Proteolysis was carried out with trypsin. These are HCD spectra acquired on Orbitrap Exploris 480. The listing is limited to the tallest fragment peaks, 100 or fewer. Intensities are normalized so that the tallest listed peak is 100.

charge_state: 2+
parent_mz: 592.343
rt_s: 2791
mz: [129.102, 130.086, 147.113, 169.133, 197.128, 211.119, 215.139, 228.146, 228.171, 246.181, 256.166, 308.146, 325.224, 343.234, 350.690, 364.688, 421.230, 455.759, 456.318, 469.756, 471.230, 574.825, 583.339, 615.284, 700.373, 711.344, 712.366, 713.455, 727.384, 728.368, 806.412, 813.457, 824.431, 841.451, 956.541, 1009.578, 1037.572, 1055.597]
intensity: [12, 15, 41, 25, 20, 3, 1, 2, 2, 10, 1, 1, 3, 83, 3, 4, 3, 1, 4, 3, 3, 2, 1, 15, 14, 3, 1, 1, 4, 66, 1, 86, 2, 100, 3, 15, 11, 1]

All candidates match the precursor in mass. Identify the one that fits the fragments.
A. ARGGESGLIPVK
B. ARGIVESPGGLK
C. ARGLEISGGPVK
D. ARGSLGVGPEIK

A fits best.

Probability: 99%
Identified fragments:
841.451 b9+
813.457 a9+
343.234 y3+
728.368 b8+
147.113 y1+
169.133 internal PV-CO
197.128 internal PV
130.086 y1-NH3+
1009.578 a11+
615.284 b7+
700.373 a8+
129.102 y1-H2O+
1037.572 b11+
246.181 y2+
364.688 b8++
456.318 y4+
325.224 y3-H2O+
211.119 b2-NH3+
471.230 b5+
469.756 b10++
421.230 b9++
711.344 b8-NH3+
956.541 y10+
228.146 b2+
228.171 y2-H2O+
824.431 b9-NH3+
713.455 y7+
308.146 b7++
583.339 p-H2O++